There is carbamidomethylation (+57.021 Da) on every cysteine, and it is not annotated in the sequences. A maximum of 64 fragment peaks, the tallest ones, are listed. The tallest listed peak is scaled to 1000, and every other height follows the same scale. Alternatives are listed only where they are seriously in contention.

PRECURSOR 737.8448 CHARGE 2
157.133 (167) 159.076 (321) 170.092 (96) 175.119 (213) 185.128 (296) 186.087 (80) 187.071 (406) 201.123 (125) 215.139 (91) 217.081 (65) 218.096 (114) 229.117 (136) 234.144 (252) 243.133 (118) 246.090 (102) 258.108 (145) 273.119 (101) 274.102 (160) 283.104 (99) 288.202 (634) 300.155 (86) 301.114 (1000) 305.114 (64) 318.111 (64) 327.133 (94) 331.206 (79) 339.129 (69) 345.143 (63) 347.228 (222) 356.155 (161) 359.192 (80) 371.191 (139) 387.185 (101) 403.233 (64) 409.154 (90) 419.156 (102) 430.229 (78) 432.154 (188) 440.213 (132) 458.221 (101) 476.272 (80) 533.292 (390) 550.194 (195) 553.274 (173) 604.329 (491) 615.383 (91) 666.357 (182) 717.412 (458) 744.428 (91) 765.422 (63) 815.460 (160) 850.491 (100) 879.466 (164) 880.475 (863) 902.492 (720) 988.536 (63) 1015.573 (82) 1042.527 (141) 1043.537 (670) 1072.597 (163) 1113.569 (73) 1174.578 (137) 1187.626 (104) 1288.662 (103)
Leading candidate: DANMYYLAGELSK
Estimated confidence: 99%
PTMs: none
Mass error: -4.0 ppm
Share of listed intensity explained: 56%
Bonds covered: 10 of 12
Protein: Molybdenum cofactor biosynthesis domain protein (SPO3759, Q5LM04)
Location: 22-34
Protein's organism: Ruegeria pomeroyi
Order taken from the database: D1-A2, S12-K13
Labelled peaks: {"a2": 159.076, "int. AN": 186.087, "b2": 187.071, "int. LS": 201.123, "int. EL-CO": 215.139, "int. NM-CO": 218.096, "y2": 234.144, "int. EL": 243.133, "int. NM": 246.090, "int. AGE": 258.108, "a3": 273.119, "b3-H2O": 283.104, "int. GEL": 300.155, "b3": 301.114, "int. YY": 327.133, "y3": 347.228, "int. LAGE": 371.191, "int. GELS": 387.185, "int. NMY": 409.154, "b4": 432.154, "y4": 476.272, "y5": 533.292, "y6": 604.329, "y7": 717.412, "y8": 880.475, "y9": 1043.537, "y10": 1174.578}
Likely interfering peptide: LATDGISAEVIDLR, charge 2, m/z 736.90; its peaks: y1 175.119, b2 185.128, y2 288.202, b5 458.221, y5 615.383, y6 744.428, y7 815.460, y8 902.492, y9 1015.573, y10 1072.597, y11 1187.626

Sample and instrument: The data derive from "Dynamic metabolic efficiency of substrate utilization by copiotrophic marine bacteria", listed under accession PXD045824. The study covers Alteromonas macleodii and Ruegeria pomeroyi DSS-3. Conditions of this sample: strain: DSS-3; material: cells; medium: acetate. enzyme=trypsin. Instrument for these spectra: Orbitrap Fusion.